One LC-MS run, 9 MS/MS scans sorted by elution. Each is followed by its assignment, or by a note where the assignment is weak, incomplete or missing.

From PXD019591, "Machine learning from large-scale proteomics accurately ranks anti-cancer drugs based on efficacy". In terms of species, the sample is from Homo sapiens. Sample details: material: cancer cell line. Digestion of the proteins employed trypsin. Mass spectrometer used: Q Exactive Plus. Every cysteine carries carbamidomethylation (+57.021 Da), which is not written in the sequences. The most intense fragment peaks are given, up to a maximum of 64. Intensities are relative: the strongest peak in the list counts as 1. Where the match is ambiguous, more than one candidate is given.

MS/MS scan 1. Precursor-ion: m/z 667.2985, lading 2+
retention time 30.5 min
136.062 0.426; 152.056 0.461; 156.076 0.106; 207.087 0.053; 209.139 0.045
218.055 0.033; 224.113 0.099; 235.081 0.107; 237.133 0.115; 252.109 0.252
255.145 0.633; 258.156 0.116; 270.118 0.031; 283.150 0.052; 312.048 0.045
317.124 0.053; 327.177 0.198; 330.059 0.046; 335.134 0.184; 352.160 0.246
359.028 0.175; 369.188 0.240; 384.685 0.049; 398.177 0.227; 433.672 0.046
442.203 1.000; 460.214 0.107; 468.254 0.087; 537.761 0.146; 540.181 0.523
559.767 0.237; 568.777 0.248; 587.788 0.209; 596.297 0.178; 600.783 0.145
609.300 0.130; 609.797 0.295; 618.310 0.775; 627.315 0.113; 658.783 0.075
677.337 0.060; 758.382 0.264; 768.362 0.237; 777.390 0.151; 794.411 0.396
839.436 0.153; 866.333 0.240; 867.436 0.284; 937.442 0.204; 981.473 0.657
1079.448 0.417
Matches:
  RTS[+79.9663]DPSAAVNHV (confidence 0.95)
  RT[+79.9663]SDPSAAVNHV (confidence 0.05)
The site of the modification is ambiguous.
Modifications: phosphorylation on S3
Elemental formula: C51H85N18O22P
Theoretical neutral mass: 1332.5823 Da
Precursor error: +0.1 ppm
Bond coverage: 5 of 11
Measured neutral mass: 1332.582 Da
Order not shown by the fragments: R1-T2, S3-D4, P5-A8, H11-V12
Explained peaks (first sequence): 442.20 (b4-H3PO4), 618.31 (prec-H3PO4²⁺), 981.47 (b10-H3PO4), 255.15 (y2), 540.18 (b4), 1079.45 (b10), 794.41 (y8), 867.44 (b9-H3PO4), 252.11 (internal NH), 352.16 (y3-NH3), 866.33 (b8), 369.19 (y3), 768.36 (b8-H3PO4), 559.77 (b11-H3PO4²⁺), 327.18 (b3-H3PO4), 777.39 (y8-NH3), 258.16 (b2), 237.13 (y2-H2O), 224.11 (internal NH-CO), 468.25 (y4), 658.78 (prec-NH3²⁺), 384.69 (b8-H3PO4²⁺), 433.67 (b8²⁺)

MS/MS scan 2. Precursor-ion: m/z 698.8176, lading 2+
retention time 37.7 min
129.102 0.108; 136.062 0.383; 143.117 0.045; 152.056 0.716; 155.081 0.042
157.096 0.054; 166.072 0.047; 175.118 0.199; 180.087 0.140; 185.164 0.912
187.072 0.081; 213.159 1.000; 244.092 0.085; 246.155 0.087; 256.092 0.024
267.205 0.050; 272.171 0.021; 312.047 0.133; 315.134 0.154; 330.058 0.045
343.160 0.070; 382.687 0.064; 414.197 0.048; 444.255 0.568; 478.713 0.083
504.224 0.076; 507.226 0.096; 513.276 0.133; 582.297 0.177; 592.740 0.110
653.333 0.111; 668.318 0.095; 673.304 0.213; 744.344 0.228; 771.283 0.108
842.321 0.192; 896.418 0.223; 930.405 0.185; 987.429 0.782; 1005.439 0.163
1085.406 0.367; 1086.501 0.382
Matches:
  VLVGGEACS[+79.9663]PTAR (confidence 0.99)
Modifications: phosphorylation on S9
Elemental formula: C54H94N17O22PS
Theoretical neutral mass: 1395.6218 Da
Precursor error: -0.8 ppm
Bond coverage: 7 of 12
Measured neutral mass: 1395.621 Da
Order not shown by the fragments: V1-L2, G4-E6, C8-S9, P10-T11
Explained peaks: 213.16 (b2), 185.16 (a2), 987.43 (y10-H3PO4), 444.26 (y4), 1086.50 (y11-H3PO4), 1085.41 (y10), 744.34 (y7-H3PO4), 673.30 (y6-H3PO4), 175.12 (y1), 842.32 (y7), 930.41 (y9-H3PO4), 513.28 (y5-H3PO4), 592.74 (y11²⁺), 771.28 (y6), 129.10 (internal VG-CO), 246.16 (y2), 244.09 (internal GGE), 187.07 (internal GE), 343.16 (internal VGGE), 157.10 (internal VG)

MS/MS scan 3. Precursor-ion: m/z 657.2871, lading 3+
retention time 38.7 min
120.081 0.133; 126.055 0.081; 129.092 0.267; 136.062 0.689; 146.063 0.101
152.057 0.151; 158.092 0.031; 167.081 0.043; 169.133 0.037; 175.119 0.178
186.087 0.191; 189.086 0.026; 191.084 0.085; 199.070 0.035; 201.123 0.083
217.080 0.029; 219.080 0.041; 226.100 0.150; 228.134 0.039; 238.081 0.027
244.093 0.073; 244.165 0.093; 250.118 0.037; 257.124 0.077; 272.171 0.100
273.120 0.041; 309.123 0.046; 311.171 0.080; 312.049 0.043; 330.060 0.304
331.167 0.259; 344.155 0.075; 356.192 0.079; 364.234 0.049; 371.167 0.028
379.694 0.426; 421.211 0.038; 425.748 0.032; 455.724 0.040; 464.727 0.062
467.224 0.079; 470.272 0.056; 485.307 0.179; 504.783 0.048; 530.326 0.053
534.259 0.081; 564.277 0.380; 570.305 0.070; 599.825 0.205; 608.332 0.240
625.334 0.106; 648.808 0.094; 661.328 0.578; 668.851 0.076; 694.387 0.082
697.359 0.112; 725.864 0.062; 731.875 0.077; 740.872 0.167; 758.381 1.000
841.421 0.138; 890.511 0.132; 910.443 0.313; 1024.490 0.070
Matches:
  MSQGAVANANST[+79.9663]PPPYER (confidence 0.85)
  none of these (confidence 0.15)
Modifications: phosphorylation on T12
Elemental formula: C79H125N24O31PS
Theoretical neutral mass: 1968.8401 Da
Precursor error: -0.3 ppm
Bond coverage: 6 of 17
Measured neutral mass: 1968.839 Da
Order not shown by the fragments: M1-S2, Q3-T12, Y16-E17
Explained peaks: 758.38 (y6), 661.33 (y5), 379.69 (y6²⁺), 564.28 (y4), 331.17 (y5²⁺), 175.12 (y1), 841.42 (y7-H3PO4), 191.08 (a2), 356.19 (internal QGAV), 467.22 (y3), 257.12 (internal QGA), 344.16 (internal SQGA), 464.73 (y8-H3PO4²⁺), 219.08 (b2), 273.12 (internal SQG), 228.13 (internal GAV), 421.21 (y7-H3PO4²⁺), 158.09 (y1-NH3), 371.17 (internal ANAN)

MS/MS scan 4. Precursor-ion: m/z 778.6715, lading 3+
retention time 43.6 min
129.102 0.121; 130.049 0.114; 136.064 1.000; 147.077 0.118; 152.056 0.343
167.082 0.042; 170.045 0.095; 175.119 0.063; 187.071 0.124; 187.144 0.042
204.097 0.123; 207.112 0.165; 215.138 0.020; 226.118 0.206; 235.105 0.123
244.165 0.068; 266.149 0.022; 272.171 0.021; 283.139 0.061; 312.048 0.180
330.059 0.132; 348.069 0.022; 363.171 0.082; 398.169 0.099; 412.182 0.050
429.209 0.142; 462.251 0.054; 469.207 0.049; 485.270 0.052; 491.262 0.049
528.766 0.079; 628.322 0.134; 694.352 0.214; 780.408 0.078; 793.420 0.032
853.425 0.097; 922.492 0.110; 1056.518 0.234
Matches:
  AYYAQTS[+79.9663]PQGMPQHPPAPQGQ (confidence 0.80)
  AYYAQT[+79.9663]SPQGMPQHPPAPQGQ (confidence 0.10)
The site of the modification is ambiguous.
Measured neutral mass: 2332.993 Da
Explained peaks (first sequence): 1056.52 (y10), 694.35 (y7), 207.11 (a2), 429.21 (y4), 628.32 (internal PQHPPA), 187.07 (y2-NH3), 204.10 (y2), 235.11 (b2), 147.08 (y1), 130.05 (y1-NH3), 398.17 (b3), 528.77 (y10²⁺), 283.14 (internal PQG), 412.18 (y4-NH3), 491.26 (internal PPAPQ), 469.21 (b4), 266.15 (internal PPA)

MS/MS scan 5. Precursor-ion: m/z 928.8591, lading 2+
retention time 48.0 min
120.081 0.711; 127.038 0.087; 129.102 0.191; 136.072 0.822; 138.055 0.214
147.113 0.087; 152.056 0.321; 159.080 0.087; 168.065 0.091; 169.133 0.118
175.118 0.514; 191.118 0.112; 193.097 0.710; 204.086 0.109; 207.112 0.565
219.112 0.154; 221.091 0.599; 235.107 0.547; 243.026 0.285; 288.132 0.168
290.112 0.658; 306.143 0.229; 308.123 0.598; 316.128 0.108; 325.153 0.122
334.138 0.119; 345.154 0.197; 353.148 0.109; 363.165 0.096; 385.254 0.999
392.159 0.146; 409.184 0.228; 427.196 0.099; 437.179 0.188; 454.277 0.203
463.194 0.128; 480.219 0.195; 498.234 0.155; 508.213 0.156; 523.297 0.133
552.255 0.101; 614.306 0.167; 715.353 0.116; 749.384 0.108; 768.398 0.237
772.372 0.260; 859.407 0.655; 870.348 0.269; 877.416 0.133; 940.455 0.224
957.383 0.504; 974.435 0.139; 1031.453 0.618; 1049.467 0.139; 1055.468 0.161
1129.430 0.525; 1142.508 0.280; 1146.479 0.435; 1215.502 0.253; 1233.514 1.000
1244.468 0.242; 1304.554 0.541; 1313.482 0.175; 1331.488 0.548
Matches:
  GYSFASDGDSGTCS[+79.9663]PLR (confidence 0.99)
Modifications: phosphorylation on S14
Elemental formula: C73H110N21O32PS
Theoretical neutral mass: 1855.7084 Da
Precursor error: -2.6 ppm
Bond coverage: 10 of 16
Measured neutral mass: 1855.704 Da
Order not shown by the fragments: G1-Y2, F4-A5, G8-D9, G11-C13, P15-L16
Explained peaks: 1233.51 (y12-H3PO4), 385.25 (y3), 120.08 (imm. F), 193.10 (a2), 290.11 (b3-H2O), 859.41 (y8-H3PO4), 1031.45 (y10-H3PO4), 221.09 (b2), 308.12 (b3), 207.11 (internal SF-CO), 1331.49 (y12), 235.11 (internal SF), 1304.55 (y13-H3PO4), 1129.43 (y10), 175.12 (y1), 957.38 (y8), 1146.48 (y11-H3PO4), 870.35 (y7), 772.37 (y7-H3PO4), 1244.47 (y11), 306.14 (internal SFA), 454.28 (y4-H3PO4), 437.18 (b4-H2O), 1313.48 (y12-H2O), 288.13 (internal SFA-H2O), 614.31 (y5-H3PO4), 508.21 (b5-H2O), 219.11 (internal FA), 974.44 (y9-H3PO4), 715.35 (y6-H3PO4), 191.12 (internal FA-CO), 552.26 (y4)

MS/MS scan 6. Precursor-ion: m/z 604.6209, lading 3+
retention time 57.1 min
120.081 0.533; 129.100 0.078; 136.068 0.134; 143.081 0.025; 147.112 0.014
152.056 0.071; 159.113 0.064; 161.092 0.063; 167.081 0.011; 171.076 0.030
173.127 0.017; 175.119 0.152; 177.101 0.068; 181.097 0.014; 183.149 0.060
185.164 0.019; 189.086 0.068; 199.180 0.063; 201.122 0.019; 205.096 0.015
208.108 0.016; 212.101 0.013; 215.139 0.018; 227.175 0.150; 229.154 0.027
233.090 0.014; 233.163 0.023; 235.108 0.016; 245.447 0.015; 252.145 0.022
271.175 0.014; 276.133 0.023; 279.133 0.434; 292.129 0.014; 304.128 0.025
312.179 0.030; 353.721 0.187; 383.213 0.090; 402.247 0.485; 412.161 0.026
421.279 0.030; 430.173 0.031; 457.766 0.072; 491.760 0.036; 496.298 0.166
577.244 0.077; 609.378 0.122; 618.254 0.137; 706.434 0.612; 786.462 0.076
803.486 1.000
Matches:
  TSSS[+79.9663]FSGFQPPLLAHR (confidence 0.40)
  TSSSFS[+79.9663]GFQPPLLAHR (confidence 0.25)
  TSS[+79.9663]SFSGFQPPLLAHR (confidence 0.25)
The site of the modification is ambiguous.
Measured neutral mass: 1810.841 Da
Explained peaks (first sequence): 803.49 (y7), 706.43 (y6), 120.08 (imm. F), 402.25 (y7²⁺), 353.72 (y6²⁺), 496.30 (y4), 175.12 (y1), 227.18 (internal LL), 609.38 (y5), 383.21 (y3), 786.46 (y7-NH3), 457.77 (y8-NH3²⁺), 177.10 (internal GF-CO), 189.09 (b2), 199.18 (internal LL-CO), 161.09 (a2), 421.28 (internal PPLL), 312.18 (y2), 171.08 (b2-H2O), 276.13 (internal FQ), 235.11 (internal FS), 205.10 (internal GF), 292.13 (internal FSG)

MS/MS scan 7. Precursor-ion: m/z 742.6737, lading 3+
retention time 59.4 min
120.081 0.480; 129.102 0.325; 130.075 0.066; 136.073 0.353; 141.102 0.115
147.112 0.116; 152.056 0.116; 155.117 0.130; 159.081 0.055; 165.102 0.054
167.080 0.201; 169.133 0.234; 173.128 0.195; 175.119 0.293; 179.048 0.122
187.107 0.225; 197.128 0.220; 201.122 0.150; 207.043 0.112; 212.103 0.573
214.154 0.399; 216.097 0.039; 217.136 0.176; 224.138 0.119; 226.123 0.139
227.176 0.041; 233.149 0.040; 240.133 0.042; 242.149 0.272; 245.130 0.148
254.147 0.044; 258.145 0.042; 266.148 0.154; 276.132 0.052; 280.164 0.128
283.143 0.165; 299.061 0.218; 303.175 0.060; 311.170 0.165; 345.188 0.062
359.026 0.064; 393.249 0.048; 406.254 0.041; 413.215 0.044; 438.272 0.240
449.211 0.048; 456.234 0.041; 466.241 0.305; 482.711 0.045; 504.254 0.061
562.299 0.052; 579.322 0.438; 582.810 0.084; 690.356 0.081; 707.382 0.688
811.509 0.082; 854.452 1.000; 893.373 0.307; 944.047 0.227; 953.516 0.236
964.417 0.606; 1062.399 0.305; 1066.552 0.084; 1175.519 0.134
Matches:
  SLPS[+79.9663]HMEEAPNVFQLYQR (confidence 0.75)
  S[+79.9663]LPSHMEEAPNVFQLYQR (confidence 0.20)
The site of the modification is ambiguous.
Measured neutral mass: 2224.999 Da
Explained peaks (first sequence): 854.45 (y6), 707.38 (y5), 964.42 (b9-H3PO4), 212.10 (internal PN), 120.08 (imm. F), 579.32 (y4), 214.15 (internal QL-CO), 136.07 (imm. Y), 893.37 (b8-H3PO4), 466.24 (y3), 1062.40 (b9), 175.12 (y1), 242.15 (internal QL), 953.52 (y7), 173.13 (a2), 311.17 (internal PNV), 201.12 (b2), 1175.52 (b11-H3PO4), 280.16 (b3-H2O), 582.81 (y9²⁺), 690.36 (y5-NH3), 504.25 (b5-H3PO4), 303.18 (y2), 276.13 (internal FQ), 562.30 (y4-NH3), 449.21 (y3-NH3), 482.71 (b9-H3PO4²⁺)

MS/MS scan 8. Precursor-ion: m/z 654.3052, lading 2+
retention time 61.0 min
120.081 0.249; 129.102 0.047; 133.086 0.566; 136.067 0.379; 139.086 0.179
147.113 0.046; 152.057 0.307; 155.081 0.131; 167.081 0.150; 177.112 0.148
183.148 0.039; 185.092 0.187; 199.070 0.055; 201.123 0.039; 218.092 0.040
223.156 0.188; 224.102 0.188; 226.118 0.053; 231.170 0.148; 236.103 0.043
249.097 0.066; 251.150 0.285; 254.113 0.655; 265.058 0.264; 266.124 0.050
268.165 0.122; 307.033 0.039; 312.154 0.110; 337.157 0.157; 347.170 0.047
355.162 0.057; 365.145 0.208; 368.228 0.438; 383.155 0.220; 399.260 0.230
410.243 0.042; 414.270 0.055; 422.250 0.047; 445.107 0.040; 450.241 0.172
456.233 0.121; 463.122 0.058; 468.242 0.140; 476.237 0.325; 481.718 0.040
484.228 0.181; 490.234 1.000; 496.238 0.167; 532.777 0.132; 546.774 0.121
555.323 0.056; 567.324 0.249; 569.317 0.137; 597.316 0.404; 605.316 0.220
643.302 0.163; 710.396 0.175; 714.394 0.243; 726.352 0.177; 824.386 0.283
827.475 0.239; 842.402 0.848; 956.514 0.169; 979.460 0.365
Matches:
  S[+79.9663]PSELFAQHIV (confidence 0.98)
Modifications: phosphorylation on S1
Elemental formula: C56H87N14O20P
Theoretical neutral mass: 1306.5959 Da
Precursor error: -0.0 ppm
Bond coverage: 7 of 10
Measured neutral mass: 1306.596 Da
Order not shown by the fragments: S1-P2, A7-Q8, I10-V11
Explained peaks: 490.23 (b9-H3PO4²⁺), 842.40 (b8-H3PO4), 254.11 (b3-H3PO4), 368.23 (y3), 979.46 (b9-H3PO4), 251.15 (internal HI), 265.06 (b2), 120.08 (imm. F), 567.32 (y5), 714.39 (y6), 827.48 (y7), 605.32 (prec-H3PO4²⁺), 383.16 (b4-H3PO4), 223.16 (internal HI-CO), 185.09 (internal PS), 484.23 (internal FAQH), 956.51 (y8), 496.24 (b5-H3PO4), 643.30 (b6-H3PO4), 167.08 (b2-H3PO4), 231.17 (y2), 546.77 (b10-H3PO4²⁺), 463.12 (b4-H2O), 266.12 (internal QH), 347.17 (internal FAQ)

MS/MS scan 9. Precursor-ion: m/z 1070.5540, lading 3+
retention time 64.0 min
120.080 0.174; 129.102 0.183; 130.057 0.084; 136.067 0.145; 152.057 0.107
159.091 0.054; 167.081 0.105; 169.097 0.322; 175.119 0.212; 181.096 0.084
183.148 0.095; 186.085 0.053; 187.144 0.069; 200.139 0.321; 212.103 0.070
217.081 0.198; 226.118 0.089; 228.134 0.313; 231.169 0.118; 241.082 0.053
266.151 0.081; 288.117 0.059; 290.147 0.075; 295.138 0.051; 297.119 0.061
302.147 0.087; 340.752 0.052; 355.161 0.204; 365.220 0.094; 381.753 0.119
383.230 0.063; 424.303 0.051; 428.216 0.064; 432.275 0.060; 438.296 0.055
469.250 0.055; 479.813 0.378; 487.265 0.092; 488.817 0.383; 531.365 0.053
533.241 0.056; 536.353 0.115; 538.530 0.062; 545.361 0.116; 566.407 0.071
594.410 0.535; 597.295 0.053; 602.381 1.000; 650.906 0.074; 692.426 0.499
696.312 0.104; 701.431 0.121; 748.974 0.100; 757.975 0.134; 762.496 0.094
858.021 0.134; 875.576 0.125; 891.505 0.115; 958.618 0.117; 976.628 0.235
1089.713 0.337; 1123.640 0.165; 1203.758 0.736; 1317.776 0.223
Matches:
  RKPVLPALTINPTIAEGPS[+79.9663]PTSEGASEANLV (confidence 0.50)
  RKPVLPALTINPTIAEGPSPTSEGAS[+79.9663]EANLV (confidence 0.15)
  RKPVLPALTINPTIAEGPSPTS[+79.9663]EGASEANLV (confidence 0.15)
  RKPVLPALTINPTIAEGPSPT[+79.9663]SEGASEANLV (confidence 0.05)
The site of the modification is ambiguous.
Measured neutral mass: 3208.640 Da
Explained peaks (first sequence): 602.38 (b11²⁺), 1203.76 (b11), 594.41 (b5), 692.43 (b13-H2O²⁺), 488.82 (b9²⁺), 479.81 (b9-H2O²⁺), 1089.71 (b10), 169.10 (internal PA), 200.14 (internal IN-CO), 228.13 (internal IN), 976.63 (b9), 355.16 (internal AEGP), 217.08 (internal SE), 757.98 (b14²⁺), 858.02 (b16²⁺), 875.58 (b8), 701.43 (b13²⁺), 381.75 (b7²⁺), 231.17 (y2), 958.62 (b9-H2O), 545.36 (b10²⁺), 536.35 (b10-H2O²⁺), 748.97 (b14-H2O²⁺), 762.50 (b7), 650.91 (b12²⁺), 212.10 (internal NP), 428.22 (internal EANL), 383.23 (internal PALT), 288.12 (internal ASE), 438.30 (b8²⁺), 186.09 (internal AN)